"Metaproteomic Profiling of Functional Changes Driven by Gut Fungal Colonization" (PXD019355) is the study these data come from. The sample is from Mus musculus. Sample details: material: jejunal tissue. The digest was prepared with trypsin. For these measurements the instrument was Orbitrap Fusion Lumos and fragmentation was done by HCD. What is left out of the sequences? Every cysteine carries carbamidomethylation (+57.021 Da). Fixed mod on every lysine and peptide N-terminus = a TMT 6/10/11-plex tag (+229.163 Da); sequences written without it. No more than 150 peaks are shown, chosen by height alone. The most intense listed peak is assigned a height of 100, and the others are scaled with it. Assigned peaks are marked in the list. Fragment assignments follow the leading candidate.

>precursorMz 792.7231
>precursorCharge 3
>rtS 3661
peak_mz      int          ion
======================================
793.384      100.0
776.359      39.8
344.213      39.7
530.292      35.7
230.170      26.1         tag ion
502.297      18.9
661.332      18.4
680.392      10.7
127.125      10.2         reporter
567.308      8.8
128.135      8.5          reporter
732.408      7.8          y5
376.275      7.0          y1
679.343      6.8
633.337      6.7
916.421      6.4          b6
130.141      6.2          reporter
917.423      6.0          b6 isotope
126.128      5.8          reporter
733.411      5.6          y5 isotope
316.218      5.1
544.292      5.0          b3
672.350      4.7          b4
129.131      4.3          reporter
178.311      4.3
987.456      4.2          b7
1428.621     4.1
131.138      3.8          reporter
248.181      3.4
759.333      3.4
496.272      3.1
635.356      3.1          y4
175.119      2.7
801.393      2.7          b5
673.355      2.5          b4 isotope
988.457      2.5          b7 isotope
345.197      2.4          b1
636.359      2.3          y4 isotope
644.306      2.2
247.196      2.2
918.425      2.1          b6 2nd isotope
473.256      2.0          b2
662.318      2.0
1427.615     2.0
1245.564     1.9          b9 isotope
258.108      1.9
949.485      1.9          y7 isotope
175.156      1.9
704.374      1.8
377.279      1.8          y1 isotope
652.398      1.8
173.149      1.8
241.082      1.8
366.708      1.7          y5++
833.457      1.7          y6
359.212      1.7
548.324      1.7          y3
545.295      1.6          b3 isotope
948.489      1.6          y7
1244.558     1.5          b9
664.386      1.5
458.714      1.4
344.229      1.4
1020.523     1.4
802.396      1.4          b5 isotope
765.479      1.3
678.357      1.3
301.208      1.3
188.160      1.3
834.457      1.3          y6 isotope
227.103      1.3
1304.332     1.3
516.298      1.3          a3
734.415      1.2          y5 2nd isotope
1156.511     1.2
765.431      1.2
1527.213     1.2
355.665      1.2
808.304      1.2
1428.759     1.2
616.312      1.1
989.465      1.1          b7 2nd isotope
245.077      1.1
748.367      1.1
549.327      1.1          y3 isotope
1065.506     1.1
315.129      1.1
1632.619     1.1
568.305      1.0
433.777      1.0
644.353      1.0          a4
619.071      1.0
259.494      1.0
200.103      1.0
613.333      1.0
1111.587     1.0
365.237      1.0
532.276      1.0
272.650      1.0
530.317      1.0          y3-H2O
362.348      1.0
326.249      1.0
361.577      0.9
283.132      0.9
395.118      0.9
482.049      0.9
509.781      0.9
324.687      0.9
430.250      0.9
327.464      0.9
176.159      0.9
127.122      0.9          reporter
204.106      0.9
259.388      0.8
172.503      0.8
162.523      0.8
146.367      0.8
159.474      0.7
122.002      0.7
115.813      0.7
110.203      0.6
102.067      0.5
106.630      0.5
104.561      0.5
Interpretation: DQAQEDAQEIADTPSGDK - 0.90
Monoisotopic mass: 2375.1494 Da; Mass error: -0.8 ppm; Matched intensity: 29%; Bonds covered: 14 of 17; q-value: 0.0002; From protein: Annexin (Anxa6, F8WIT2); Location: 517-534; Order not fixed by the main ion series: Q8-E9, I10-A11, G16-D17